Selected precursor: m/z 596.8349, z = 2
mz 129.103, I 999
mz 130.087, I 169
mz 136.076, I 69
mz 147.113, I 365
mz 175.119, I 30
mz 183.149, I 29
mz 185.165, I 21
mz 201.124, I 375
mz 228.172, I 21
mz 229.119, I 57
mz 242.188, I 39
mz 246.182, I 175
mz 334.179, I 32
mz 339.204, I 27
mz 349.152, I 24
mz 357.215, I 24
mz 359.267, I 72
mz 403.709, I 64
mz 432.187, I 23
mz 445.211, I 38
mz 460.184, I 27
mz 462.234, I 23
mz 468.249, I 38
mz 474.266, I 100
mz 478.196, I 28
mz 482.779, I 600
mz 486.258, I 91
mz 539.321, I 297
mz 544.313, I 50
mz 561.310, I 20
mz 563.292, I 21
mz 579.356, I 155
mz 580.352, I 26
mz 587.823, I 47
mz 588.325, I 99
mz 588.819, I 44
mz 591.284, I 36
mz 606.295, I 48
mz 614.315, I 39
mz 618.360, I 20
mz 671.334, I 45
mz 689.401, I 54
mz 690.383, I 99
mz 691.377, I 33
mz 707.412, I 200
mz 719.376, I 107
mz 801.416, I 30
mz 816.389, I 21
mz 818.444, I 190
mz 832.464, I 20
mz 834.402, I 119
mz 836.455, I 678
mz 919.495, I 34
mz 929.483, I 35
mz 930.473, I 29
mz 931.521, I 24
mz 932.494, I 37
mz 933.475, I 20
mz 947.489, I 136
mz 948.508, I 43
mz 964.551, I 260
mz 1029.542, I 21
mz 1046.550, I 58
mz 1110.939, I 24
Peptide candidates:
1) DLKEQGYLVK: 99%
PTMs: none; Formula: C54H89N13O17; Monoisotopic mass: 1191.6499 Da; Error: +4.4 ppm; Cleavages seen: 9 of 9; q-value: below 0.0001; Precursor neutral mass: 1191.655 Da; Order not fixed by the main ion series: none
Fragment assignments: 129.103 is y1-18 | 130.087 is y1-17 | 136.076 is imm. Y | 147.113 is y1 | 201.124 is a2 | 228.172 is y2-18 | 229.119 is b2 | 242.188 is LK internal | 246.182 is y2 | 334.179 is GYL internal | 339.204 is b3-18 | 349.152 is QGY internal | 357.215 is b3 | 359.267 is y3 | 462.234 is QGYL internal | 468.249 is b4-18 | 474.266 is y8-17^2 | 478.196 is EQGY internal | 482.779 is y8^2 | 486.258 is b4 | 539.321 is y9^2 | 579.356 is y5 | 587.823 is prec-18^2 | 588.325 is prec-17^2 | 614.315 is b5 | 671.334 is b6 | 690.383 is y6-17 | 707.412 is y6 | 816.389 is b7-18 | 818.444 is y7-18 | 834.402 is b7 | 836.455 is y7 | 919.495 is a8 | 929.483 is b8-18 | 947.489 is b8 | 964.551 is y8 | 1046.550 is b9

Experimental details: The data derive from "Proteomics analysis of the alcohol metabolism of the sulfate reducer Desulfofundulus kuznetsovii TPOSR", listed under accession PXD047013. Sample organism: Desulfofundulus sp. TPOSR. Sample details: strain: TPOSR (DSM 110707); genome: GCF_011393055.1; material: cells; treatment: lactate (20 mM) as electron donor; time: mid-exponential phase. The proteins had been digested by trypsin. Tandem mass spectra were obtained on Orbitrap Exploris 480 by means of HCD fragmentation.